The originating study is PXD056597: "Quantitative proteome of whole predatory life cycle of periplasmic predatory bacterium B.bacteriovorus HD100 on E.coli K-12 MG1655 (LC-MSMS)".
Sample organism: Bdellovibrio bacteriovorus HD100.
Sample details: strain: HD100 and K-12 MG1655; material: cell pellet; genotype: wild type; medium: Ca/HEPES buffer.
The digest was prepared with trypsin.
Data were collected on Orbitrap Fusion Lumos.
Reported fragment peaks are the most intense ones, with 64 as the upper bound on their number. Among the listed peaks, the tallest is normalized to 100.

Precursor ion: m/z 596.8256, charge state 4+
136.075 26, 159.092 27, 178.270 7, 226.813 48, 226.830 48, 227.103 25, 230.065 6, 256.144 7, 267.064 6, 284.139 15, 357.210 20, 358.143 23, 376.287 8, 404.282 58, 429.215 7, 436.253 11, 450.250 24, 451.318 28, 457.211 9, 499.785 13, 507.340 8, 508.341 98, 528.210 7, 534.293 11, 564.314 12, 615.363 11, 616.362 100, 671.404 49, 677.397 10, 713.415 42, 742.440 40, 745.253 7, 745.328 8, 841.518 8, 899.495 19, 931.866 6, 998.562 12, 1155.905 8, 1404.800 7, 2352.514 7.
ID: [TMTpro]-VPDPWVSTPEMVAYGK[TMTpro], 99%
PTMs: a TMTpro tag on the N-terminus and a TMTpro tag on K16
Precursor error: -0.4 ppm
Matched intensity: 66%
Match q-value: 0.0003
Protein match: Cytochrome c domain-containing protein (Bd0284, Q6MR17)
Location: 63-78
Residues the ladder does not order: P2-D3, S7-V12
Labelled peaks: {"616.36": "b3", "508.34": "y2", "404.28": "b1", "671.40": "y3", "713.42": "b4", "742.44": "y4", "451.32": "y1", "159.09": "imm. W", "136.08": "imm. Y", "227.10": "internal PE", "358.14": "internal PEM", "899.50": "b5", "284.14": "internal PW", "998.56": "b6", "457.21": "internal PEMV", "376.29": "a1", "256.14": "internal PW-CO"}